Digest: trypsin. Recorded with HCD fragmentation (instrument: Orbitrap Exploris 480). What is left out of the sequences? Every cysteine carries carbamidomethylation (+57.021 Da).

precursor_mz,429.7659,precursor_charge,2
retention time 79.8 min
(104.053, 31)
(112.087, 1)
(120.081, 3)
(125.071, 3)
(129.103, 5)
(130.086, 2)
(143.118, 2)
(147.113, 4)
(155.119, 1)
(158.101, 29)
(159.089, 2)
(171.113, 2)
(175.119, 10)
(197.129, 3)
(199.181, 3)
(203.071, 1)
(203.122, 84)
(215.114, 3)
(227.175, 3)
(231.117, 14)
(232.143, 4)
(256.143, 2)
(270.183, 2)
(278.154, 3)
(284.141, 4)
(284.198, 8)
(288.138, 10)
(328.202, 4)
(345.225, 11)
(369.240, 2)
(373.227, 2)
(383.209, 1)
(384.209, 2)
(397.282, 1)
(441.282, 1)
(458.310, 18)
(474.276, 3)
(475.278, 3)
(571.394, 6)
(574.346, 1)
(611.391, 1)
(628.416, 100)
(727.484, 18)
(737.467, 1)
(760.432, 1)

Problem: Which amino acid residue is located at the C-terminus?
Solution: R, arginine.

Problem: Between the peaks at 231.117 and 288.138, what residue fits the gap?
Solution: A gap of 57.021 fits glycine (G), residue mass 57.021.

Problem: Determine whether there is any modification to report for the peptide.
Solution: No reportable modification.

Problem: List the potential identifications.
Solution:
1) MVGLIIGR (99%)

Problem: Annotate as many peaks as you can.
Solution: y6 628.416, a2 203.122, immonium M 104.053, y4 458.310, y7 727.484, b2 231.117, y3 345.225, y1 175.119, b3 288.138, int(GLI) 284.198, y5 571.394, y3-NH3 328.202, y2 232.143, y2-NH3 215.114, int(LI-CO) 199.181, int(LI) 227.175, int(GL-CO) 143.118, int(GL) 171.113, int(VGL) 270.183, y6-NH3 611.391, b4-H2O 383.209, int(GLII) 397.282, y4-NH3 441.282, immonium R-NH3 112.087

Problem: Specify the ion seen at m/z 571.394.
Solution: The signal at m/z 571.394 corresponds to y5, namely the last 5 residues (LIIGR), charge 1+.

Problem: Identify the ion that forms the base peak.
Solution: m/z 628.416 represents y6, namely the last 6 residues (GLIIGR), charge 1+.

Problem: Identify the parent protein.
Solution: Bombyx homolog of P-element somatic inhibitor (BmPSI, A8R081), residues 112 to 119; it is shared, with other genes numbering 1.